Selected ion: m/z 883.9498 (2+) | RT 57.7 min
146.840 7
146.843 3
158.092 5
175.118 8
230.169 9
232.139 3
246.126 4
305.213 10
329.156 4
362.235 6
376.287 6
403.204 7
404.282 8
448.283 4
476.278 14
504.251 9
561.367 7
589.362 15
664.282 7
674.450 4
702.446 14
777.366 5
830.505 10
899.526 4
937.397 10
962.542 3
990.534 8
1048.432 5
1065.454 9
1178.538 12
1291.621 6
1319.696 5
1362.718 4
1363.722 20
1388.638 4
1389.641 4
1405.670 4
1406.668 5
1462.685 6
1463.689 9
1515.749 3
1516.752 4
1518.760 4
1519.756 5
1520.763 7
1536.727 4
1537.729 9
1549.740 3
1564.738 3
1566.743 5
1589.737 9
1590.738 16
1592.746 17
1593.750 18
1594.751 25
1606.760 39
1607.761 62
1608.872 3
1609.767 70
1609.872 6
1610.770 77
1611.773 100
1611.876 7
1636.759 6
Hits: {"[TMTpro]-GNLLQC[Carbamidomethyl]IC[Carbamidomethyl]TGNGR": "99%"}
Explained intensity: 25%
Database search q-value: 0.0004
Observed mass: 1765.885 Da
Peak annotations:
ion	m/z
b3	589.362
b4	702.446
b2	476.278
y10	1178.538
y8	937.397
tag ion	305.213
b5	830.505
y9	1065.454
y5	504.251
b6	990.534
y1	175.118
a3	561.367
y6	664.282
y4	403.204
y11	1291.621
b1	362.235
y9-17	1048.432
y7	777.366
y12 iso1	1406.668
y1-17	158.092
y12-17 iso1	1389.641
y12-17	1388.638
a2	448.283
y3-17	329.156
y12	1405.670
a4	674.450
y2	232.139
a6	962.542

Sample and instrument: Organism: Homo sapiens. The study asks whether the natural product sanglifehrin A, which targets the collagen chaperone cyclophilin B, reduces collagen secretion by activated myofibroblasts. The secreted proteins of TGF-beta1-stimulated IMR-90 lung fibroblasts, with and without sanglifehrin A, were profiled by TMT-labelled quantitative proteomics. Each run holds a fraction of one multiplexed pool. Experimental condition: strain: IMR-90; material: lung fibroblast culture supernatant (secretome); method: TMT multiplexed, Orbitrap Fusion Lumos; extract: tryptic peptides. The digesting enzyme was trypsin.